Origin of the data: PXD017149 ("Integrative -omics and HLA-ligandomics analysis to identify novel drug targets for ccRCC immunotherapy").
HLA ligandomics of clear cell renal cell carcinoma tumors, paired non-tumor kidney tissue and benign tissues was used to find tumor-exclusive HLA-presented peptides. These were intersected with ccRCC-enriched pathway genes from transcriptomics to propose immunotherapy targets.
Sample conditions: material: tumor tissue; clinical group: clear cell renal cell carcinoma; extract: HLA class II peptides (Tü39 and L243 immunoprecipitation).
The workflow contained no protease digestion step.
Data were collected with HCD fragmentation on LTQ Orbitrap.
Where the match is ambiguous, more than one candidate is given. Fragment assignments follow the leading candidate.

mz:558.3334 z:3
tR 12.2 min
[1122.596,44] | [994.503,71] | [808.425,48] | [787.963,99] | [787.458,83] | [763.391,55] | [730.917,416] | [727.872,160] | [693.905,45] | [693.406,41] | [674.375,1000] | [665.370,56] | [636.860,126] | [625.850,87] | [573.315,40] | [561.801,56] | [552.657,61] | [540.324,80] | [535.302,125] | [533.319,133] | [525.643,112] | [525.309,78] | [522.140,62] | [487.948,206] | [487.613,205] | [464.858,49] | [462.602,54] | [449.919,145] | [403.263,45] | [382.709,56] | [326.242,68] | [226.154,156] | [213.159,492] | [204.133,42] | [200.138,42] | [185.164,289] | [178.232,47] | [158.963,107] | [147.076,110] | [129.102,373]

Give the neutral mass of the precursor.
In daltons, 1671.978, from (m/z − 1.00728) × 3.

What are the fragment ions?
204.13 → y2
403.26 → y4
540.32 → y5
382.71 → y7^2
994.50 → y9
1122.60 → y10
561.80 → y10^2
625.85 → y11^2
674.38 → y12^2
449.92 → y12^3
730.92 → y13^2
487.61 → y13^3
787.46 → y14^2
525.31 → y14^3
213.16 → b2
326.24 → b3
665.37 → y12-H2O^2
185.16 → a2
552.66 → prec-NH3^3
200.14 → KA internal
226.15 → PK internal
487.95 → y13^3 13C
525.64 → y14^3 13C
787.96 → y14^2 13C

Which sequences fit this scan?
* VLLPKKTESHHKAKG | 99%